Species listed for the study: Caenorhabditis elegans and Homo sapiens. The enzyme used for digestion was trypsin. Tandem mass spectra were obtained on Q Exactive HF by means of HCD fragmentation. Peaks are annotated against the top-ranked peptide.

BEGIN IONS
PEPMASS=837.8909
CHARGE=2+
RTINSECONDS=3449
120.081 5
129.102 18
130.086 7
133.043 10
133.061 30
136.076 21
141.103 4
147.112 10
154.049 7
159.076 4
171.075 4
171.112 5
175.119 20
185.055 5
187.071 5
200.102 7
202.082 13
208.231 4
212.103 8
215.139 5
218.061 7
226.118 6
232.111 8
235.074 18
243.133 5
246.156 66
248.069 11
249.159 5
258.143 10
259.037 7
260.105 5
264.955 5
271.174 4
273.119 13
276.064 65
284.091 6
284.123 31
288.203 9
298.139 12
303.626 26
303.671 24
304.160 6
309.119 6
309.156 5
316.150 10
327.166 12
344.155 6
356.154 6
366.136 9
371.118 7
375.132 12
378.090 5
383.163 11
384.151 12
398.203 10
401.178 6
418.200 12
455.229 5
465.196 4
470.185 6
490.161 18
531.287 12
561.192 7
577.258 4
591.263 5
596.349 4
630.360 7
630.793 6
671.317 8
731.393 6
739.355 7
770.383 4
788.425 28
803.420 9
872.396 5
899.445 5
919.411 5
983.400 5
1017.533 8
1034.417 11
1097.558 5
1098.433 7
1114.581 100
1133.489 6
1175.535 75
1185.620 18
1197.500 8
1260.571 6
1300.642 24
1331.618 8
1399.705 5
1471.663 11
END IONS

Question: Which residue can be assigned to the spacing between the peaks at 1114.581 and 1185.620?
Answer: Measured gap 71.039 versus residue mass 71.037: a match to alanine (A).

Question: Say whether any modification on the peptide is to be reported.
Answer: Yes, record carbamidomethylation on C2.

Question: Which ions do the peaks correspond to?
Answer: y1 175.119; y2 246.156; y4 418.200; y5 531.287; y6 630.360; y7 731.393; y8 788.425; y10 1017.533; y11 1114.581; y12 1185.620; y13 1300.642; y14 1399.705; b2 276.064; b3 375.132; b4 490.161; b5 561.192; y3-NH3 344.155; y4-NH3 401.178; y9-NH3 899.445; y11-NH3 1097.558; a2 248.069; int. GTV 258.143; int. DAP 284.123; int. PTQ-H2O 309.156; int. PTQ 327.166; int. APTQ 398.203; imm C(cam) 133.043

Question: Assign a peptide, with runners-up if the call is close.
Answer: DC(+57.02)VDAPTQGTVLGDAR [high]

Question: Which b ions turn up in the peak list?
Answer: b2, b3, b4 and b5.